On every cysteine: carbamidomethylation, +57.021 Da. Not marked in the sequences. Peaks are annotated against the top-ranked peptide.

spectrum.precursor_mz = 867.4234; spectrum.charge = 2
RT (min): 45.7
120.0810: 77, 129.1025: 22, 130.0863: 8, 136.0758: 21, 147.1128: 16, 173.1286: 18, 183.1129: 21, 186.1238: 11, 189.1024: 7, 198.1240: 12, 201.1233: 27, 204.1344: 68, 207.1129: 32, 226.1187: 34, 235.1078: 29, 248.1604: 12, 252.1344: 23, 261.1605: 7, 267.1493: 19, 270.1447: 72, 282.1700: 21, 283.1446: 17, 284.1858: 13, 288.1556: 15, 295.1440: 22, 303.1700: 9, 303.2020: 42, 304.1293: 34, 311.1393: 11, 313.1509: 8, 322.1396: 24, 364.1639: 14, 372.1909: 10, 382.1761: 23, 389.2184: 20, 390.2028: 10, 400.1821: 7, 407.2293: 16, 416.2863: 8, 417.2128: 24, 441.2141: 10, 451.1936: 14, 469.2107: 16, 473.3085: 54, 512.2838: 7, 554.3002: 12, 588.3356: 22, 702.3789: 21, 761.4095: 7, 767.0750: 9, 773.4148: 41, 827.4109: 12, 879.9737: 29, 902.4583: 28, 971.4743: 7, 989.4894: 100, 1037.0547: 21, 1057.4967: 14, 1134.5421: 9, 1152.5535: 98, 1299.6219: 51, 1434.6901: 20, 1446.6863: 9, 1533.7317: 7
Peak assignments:
147.1128  y1 +K
204.1344  y2 +G
303.2020  y3 +V
416.2863  y4 +L
473.3085  y5 +G
588.3356  y6 +D
702.3789  y7 +N
773.4148  y8 +A
902.4583  y9 +E
989.4894  y10 +S
1152.5535  y11 +Y
1299.6219  y12 +F
1446.6863  y13 +F
1533.7317  y14 +S
201.1233  b2 +LS
288.1556  b3 +S
129.1025  y1-H2O
130.0863  y1-NH3
186.1238  y2-H2O
971.4743  y10-H2O
1134.5421  y11-H2O
183.1129  b2-H2O
270.1447  b3-H2O
417.2128  b4-H2O
173.1286  a2
207.1129  int. SF-CO
235.1078  int. SF
267.1493  int. FF-CO
283.1446  int. FY-CO
295.1440  int. FF
304.1293  int. SSF-H2O
311.1393  int. FY
322.1396  int. SSF
364.1639  int. SFF-H2O
382.1761  int. SFF
400.1821  int. NDGL
469.2107  int. SSFF
120.0810  immonium F
136.0758  immonium Y
Shortlist: {"LSSFFYSEANDGLVGK": "99%"}
PTMs: none; Elemental formula: C79H116N18O26; Calculated monoisotopic mass: 1732.8308 Da; Precursor error: +0.8 ppm; Share of listed intensity explained: 76%; From protein: Lactonizing lipase (MXAN_5522, Q1D108); Residues: 254-269; Protein's organism: Myxococcus xanthus; Observed mass: 1732.832 Da; Residues the ladder does not order: L1-S2

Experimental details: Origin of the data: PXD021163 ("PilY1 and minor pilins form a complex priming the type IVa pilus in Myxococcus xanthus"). Material from Myxococcus xanthus DK 1622 was analysed. Sample details: strain: DK1622 derivative. The sample was digested using trypsin. Acquired on Q Exactive.